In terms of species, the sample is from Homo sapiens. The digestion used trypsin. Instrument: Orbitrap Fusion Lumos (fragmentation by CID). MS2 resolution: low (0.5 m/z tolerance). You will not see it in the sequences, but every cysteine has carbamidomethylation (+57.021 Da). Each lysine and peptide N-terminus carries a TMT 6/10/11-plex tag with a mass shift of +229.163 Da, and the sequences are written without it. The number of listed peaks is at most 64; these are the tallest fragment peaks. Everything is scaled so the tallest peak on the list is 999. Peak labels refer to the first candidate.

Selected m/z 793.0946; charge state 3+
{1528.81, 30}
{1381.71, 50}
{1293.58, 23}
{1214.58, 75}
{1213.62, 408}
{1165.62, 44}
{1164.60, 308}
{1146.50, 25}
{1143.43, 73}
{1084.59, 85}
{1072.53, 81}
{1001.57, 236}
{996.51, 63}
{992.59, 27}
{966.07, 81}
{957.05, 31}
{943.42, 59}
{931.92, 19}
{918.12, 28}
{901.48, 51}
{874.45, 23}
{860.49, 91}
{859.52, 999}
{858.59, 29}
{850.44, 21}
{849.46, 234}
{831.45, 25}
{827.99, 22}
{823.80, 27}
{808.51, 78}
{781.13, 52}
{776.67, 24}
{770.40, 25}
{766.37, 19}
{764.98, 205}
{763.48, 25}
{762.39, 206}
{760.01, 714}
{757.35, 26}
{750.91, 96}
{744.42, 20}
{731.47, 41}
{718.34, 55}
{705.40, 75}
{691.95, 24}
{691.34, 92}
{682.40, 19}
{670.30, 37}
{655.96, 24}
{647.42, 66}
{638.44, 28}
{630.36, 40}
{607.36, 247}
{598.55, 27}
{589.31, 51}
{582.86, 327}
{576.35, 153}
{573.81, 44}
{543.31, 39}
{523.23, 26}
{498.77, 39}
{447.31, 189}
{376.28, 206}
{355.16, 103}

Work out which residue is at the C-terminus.
Lysine, written K.

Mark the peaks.
y1 = 376.28; y2 = 447.31; y7(2+) = 498.77; y9-H2O(2+) = 573.81; y3 = 576.35; y9(2+) = 582.86; b10(2+) = 607.36; b4 = 630.36; y10-H2O(2+) = 638.44; b11(2+) = 655.96; b12(2+) = 691.34; y4 = 705.40; b5 = 731.47; y5-H2O = 744.42; y12-H2O(2+) = 750.91; y12(2+) = 760.01; y5 = 762.39; y5 13C = 763.48; b13(2+) = 764.98; b6-H2O = 770.40; b14(2+) = 808.51; b15-H2O(2+) = 827.99; y6 = 849.46; y6 13C = 850.44; b7 = 859.52; b7 13C = 860.49; y15(2+) = 874.45; b16(2+) = 901.48; y16(2+) = 918.12; b17-H2O(2+) = 957.05; b18-H2O(2+) = 992.59; y7 = 996.51; b18(2+) = 1001.57; b9 = 1084.59; y9 = 1164.60; y9 13C = 1165.62; b10 = 1213.62; b10 13C = 1214.58; y10 = 1293.58; b12 = 1381.71; b13 = 1528.81

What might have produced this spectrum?
LSLSTGAPQEPAFSGEEAK (99%)

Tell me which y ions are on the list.
y1, y2, y3, y4, y5, y6, y7, y9, y10, y12, y15 and y16.

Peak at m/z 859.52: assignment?
That's b7 at m/z 859.52, in other words the first 7 residues (LSLSTGA), charge 1+.

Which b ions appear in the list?
b4, b5, b7, b9, b10, b11, b12, b13, b14, b16 and b18.

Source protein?
Lysine-specific demethylase 4B (KDM4B, O94953), residues 1038 to 1056.